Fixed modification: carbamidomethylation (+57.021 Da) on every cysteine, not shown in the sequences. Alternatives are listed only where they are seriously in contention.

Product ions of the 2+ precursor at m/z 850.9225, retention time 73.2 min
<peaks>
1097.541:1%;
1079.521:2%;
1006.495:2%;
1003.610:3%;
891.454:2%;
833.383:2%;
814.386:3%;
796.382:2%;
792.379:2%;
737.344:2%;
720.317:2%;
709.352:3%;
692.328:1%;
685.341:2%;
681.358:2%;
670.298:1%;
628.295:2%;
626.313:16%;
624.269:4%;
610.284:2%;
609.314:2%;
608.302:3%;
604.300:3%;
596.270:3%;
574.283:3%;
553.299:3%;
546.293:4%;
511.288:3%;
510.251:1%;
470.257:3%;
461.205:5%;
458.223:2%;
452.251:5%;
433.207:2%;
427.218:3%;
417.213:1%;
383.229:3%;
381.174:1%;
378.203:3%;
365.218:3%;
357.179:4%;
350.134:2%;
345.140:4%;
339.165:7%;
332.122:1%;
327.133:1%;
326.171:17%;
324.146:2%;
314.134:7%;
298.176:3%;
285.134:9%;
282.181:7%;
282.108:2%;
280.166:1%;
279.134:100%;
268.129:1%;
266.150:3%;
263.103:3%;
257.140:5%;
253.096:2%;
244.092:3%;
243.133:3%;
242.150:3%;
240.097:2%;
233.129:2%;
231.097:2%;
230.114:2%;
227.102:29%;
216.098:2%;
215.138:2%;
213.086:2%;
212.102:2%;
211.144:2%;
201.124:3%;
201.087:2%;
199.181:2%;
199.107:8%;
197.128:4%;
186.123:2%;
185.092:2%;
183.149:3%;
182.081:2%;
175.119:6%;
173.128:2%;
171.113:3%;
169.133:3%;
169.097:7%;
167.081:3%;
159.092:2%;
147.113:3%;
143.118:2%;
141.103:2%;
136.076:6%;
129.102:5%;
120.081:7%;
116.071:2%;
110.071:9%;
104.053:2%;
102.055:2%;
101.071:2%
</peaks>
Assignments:
ion	m/z
y1	182.081
y2	279.134
y3	378.203
y5	604.300
b4	357.179
b5	470.257
b8	814.386
b11	1097.541
b3-H2O	268.129
b4-H2O	339.165
b5-H2O	452.251
b6-H2O	553.299
b7-H2O	681.358
b8-H2O	796.382
b11-H2O	1079.521
internal-PAL	282.181
internal-VPE	326.171
internal-TQD	345.140
internal-PALT	383.229
internal-LTQD	458.223
internal-PALTQ	511.288
internal-PALTQD	626.313
imm Q	101.071
imm E	102.055
imm Y	136.076
What it could be:
  TSPALTQDPSVPEVPY 90%
Modified residues: none
Calculated monoisotopic mass: 1699.8305 Da
Explained intensity: 46%
Backbone bonds with an ion: 7 of 15
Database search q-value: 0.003
Precursor neutral mass: 1699.830 Da
Order taken from the database: T1-A4, T6-D8, P9-V11, P12-E13

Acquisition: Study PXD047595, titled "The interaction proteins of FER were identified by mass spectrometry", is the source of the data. The sample was taken from Arabidopsis thaliana. Bead-bound IP proteins denatured in GdmCl, filter-aided (10 kDa) trypsin digestion, C18 StageTip desalting; nano-LC C18 90 min gradient on Q Exactive Plus, top-20 DDA HCD. Sample conditions: genotype: FER-GFP transgenic; treatment: FER-GFP pull-down. Proteins were digested with trypsin. Setup: Q Exactive Plus, HCD.